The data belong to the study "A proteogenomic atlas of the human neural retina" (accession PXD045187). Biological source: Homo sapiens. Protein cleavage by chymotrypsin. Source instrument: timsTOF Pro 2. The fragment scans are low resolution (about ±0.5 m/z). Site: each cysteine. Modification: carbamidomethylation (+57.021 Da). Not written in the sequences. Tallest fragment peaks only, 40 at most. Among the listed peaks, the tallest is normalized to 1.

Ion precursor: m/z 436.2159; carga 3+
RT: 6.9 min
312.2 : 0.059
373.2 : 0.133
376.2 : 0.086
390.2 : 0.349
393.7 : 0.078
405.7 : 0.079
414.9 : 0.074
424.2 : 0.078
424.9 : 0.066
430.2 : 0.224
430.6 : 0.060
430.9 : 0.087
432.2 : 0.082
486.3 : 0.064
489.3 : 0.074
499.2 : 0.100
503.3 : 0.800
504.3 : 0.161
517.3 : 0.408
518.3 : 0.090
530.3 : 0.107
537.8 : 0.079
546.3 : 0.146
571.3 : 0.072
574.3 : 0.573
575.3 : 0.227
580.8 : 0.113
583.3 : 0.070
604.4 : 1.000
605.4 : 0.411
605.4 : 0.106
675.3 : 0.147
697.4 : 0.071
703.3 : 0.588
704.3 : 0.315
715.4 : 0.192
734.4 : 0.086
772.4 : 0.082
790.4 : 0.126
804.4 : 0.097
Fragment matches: 312.2 (b3-NH3), 390.2 (y3), 393.7 (b8-H2O++), 430.2 (precursor-H2O+++), 486.3 (y4-NH3), 489.3 (a5), 499.2 (b5-H2O), 503.3 (y4), 504.3 (y4 iso1), 517.3 (b5), 518.3 (b5 iso1), 574.3 (b6), 575.3 (b6 iso1), 580.8 (b11++), 604.4 (y5), 605.4 (y5 iso1), 703.3 (b7), 704.3 (b7 iso1), 715.4 (y6-H2O), 772.4 (y7-H2O), 790.4 (y7), 804.4 (b8)
Best match: GDRSTGETIRSQ (prob. 0.99)
Modified residues: none | Molecular formula: C50H87N19O22 | Monoisotopic mass: 1305.6273 Da | Precursor mass error: -1.1 ppm | Bond coverage: 6 of 11 | Protein: T-complex protein 1 subunit alpha (TCP1, P17987) | Species: Homo sapiens | Neutral mass: 1305.626 Da | Termini: one end was not made by the enzyme | Residues whose order the peaks leave open: G1-T5, R10-S11